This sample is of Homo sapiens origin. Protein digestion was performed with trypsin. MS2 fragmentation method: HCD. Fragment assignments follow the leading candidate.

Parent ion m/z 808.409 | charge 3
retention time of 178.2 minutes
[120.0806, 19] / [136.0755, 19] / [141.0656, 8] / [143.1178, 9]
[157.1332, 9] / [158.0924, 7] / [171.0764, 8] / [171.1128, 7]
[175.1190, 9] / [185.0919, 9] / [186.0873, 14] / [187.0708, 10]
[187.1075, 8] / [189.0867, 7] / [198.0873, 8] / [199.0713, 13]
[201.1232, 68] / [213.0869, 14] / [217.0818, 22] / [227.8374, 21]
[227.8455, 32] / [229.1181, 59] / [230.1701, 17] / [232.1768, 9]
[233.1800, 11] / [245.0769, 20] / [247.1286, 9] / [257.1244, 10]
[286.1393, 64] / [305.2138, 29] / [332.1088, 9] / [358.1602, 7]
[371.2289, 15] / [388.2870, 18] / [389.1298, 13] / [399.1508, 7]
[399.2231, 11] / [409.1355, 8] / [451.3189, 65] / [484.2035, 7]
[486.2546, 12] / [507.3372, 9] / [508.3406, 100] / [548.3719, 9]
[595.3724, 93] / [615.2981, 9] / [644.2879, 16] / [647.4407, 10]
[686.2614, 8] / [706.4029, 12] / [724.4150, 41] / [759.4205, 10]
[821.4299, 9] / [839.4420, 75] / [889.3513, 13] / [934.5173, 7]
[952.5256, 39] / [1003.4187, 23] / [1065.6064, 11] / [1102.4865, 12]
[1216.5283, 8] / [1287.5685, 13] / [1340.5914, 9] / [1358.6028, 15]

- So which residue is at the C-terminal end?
  Lysine (K)

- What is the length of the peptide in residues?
  21 residues.

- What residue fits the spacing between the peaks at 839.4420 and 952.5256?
  gap=113.0836; residue=leucine or isoleucine (L/I); residue mass=113.0841

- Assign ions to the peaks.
  143.1178 (int. LG-CO), 158.0924 (int. NA-CO), 171.1128 (int. LG), 186.0873 (int. NA), 187.0708 (int. GE), 189.0867 (int. SE-CO), 199.0713 (int. SE-H2O), 201.1232 (a2), 217.0818 (int. SE), 229.1181 (b2), 245.0769 (int. ED), 257.1244 (int. NAA), 286.1393 (b3), 305.2138 (intact tag), 332.1088 (int. DES), 358.1602 (int. LDE), 371.2289 (a4), 389.1298 (int. SGED), 399.2231 (b4), 451.3189 (y1), 486.2546 (b5), 508.3406 (y2), 595.3724 (y3), 615.2981 (b6), 706.4029 (y4-H2O), 724.4150 (y4), 821.4299 (y5-H2O), 839.4420 (y5), 934.5173 (y6-H2O), 952.5256 (y6), 1003.4187 (b10), 1065.6064 (y7), 1102.4865 (b11), 1216.5283 (b12), 1287.5685 (b13), 1340.5914 (b14-H2O), 1358.6028 (b14)

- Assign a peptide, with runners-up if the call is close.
  DLGLSESGEDVNAAILDESGK[TMTpro], 0.99

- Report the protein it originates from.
  Protein disulfide-isomerase A4 (PDIA4, P13667), residues 464 to 484.

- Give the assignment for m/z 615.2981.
  The signal at m/z 615.2981 corresponds to b6, namely the first 6 residues (DLGLSE), charge 1+.